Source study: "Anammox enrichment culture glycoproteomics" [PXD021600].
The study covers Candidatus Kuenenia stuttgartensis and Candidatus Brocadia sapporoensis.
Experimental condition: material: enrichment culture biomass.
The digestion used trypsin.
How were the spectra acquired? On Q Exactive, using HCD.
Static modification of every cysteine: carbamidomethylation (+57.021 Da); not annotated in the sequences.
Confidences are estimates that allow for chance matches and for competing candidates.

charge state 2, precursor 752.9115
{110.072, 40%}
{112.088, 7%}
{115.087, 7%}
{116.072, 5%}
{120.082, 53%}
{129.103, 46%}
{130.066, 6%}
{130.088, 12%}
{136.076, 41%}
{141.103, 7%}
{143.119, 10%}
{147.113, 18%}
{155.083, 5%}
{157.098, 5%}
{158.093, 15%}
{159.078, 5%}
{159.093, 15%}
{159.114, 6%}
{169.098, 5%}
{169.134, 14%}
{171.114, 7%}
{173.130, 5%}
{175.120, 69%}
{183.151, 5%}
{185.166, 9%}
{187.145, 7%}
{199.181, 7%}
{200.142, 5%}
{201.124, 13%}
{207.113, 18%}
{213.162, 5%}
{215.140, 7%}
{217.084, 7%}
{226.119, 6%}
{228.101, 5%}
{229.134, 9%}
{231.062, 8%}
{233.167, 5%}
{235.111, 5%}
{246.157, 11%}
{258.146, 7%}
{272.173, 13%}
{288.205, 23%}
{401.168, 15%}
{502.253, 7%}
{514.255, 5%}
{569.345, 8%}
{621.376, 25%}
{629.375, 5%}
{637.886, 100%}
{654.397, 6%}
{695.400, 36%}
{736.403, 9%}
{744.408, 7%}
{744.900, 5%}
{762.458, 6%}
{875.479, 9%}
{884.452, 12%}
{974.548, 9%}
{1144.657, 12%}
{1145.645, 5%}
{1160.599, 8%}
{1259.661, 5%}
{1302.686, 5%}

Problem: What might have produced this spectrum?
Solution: DDLGLVRDYLVAR (prob. 99%)

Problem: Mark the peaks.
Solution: y11(2+) = 637.886; y1 = 175.120; imm Y = 136.076; y12(2+) = 695.400; y5 = 621.376; b4 = 401.168; y1-NH3 = 158.093; y10-NH3 = 1144.657; b8 = 884.452; y2 = 246.157; int. LG-CO = 143.119; y7-NH3 = 875.479; y8-NH3 = 974.548; y6 = 736.403; int. LV-CO = 185.166; b2 = 231.062; b10 = 1160.599; imm R-NH3 = 112.088; int. LG = 171.114; int. LV = 213.162; b5 = 514.255; b11 = 1259.661; y11-NH3(2+) = 629.375

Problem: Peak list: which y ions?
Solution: y1, y2, y5, y6, y11 and y12.

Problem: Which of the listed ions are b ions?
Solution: b2, b4, b5, b8, b10 and b11.

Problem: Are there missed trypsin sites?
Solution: The chain stayed uncut after R7, which makes 1.

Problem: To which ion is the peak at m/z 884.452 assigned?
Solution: At m/z 884.452: b8, corresponding to the first 8 residues (DDLGLVRD), charge 1+.